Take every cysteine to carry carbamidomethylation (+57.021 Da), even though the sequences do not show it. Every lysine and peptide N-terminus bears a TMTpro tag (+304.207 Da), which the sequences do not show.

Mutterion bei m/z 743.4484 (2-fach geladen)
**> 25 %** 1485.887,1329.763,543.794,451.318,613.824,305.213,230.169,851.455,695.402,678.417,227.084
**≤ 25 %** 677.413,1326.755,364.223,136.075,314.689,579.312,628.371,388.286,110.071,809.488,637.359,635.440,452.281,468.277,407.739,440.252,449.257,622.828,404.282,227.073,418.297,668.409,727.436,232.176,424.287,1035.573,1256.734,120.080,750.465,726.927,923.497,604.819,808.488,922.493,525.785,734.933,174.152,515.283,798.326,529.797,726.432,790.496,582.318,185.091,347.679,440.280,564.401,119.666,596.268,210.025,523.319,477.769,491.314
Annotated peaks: 451.318 = y1 +K, 564.401 = y2 +I, 635.440 = y3 +A, 750.465 = y4 +D, 452.281 = b1 +F, 523.319 = b2 +A, 637.359 = b3 +N, 851.455 = b5 +VD, 922.493 = b6 +A, 1035.573 = b7 +I, 424.287 = a1, 734.933 = p-NH3²⁺, 1485.887 = p, 120.080 = immonium F, 305.213 = intact tag, 923.497 = b6 isotope
ID: FANVDAIK
Posterior probability: 0.99
Formula: C56[13C]14H114N12[15N]4O18; Calculated mass: 1484.8848 Da; Matched intensity: 31%; Cleavages seen: 7 of 7; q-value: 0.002; Observed mass: 1484.882 Da

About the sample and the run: Protein digestion was performed with trypsin. Instrument for these spectra: Orbitrap Exploris 480. Fragment peaks have been charge-reduced to 1+ wherever their charge could be determined.